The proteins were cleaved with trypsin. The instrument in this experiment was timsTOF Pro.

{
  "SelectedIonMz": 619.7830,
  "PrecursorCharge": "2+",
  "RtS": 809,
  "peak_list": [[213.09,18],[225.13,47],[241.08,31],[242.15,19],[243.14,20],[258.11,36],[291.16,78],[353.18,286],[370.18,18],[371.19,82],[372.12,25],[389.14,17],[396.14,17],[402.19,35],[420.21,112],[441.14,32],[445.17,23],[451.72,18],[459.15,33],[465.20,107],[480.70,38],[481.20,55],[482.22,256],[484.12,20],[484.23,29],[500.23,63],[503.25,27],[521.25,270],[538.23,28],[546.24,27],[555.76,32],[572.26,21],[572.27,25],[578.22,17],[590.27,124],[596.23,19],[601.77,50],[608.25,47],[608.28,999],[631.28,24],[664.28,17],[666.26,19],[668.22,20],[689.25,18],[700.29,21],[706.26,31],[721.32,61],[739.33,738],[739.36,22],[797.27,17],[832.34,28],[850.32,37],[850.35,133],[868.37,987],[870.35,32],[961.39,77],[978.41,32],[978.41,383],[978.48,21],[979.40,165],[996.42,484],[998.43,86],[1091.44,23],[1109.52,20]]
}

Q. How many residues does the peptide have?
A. Number of residues: 11.

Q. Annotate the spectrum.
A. 291.16 [y3] | 420.21 [y4] | 521.25 [y5] | 608.28 [y6] | 739.33 [y7] | 868.37 [y8] | 996.42 [y9] | 1109.52 [y10] | 243.14 [b2] | 371.19 [b3] | 500.23 [b4] | 631.28 [b5] | 402.19 [y4-H2O] | 503.25 [y5-H2O] | 590.27 [y6-H2O] | 721.32 [y7-H2O] | 850.35 [y8-H2O] | 978.41 [y9-H2O] | 979.40 [y9-NH3] | 225.13 [b2-H2O] | 353.18 [b3-H2O] | 482.22 [b4-H2O] | 700.29 [b6-H2O] | 242.15 [internal-LQ] | 389.14 [internal-QEM]

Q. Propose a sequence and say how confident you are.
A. ELQEMSTEGSK - very high, 99%

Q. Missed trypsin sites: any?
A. None were missed.

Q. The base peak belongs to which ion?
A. The peak at m/z 608.28 is the ion y6, which here means the last 6 residues (STEGSK), charge 1+.

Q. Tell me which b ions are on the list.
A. b2, b3, b4 and b5.

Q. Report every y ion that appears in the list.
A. y3, y4, y5, y6, y7, y8, y9 and y10.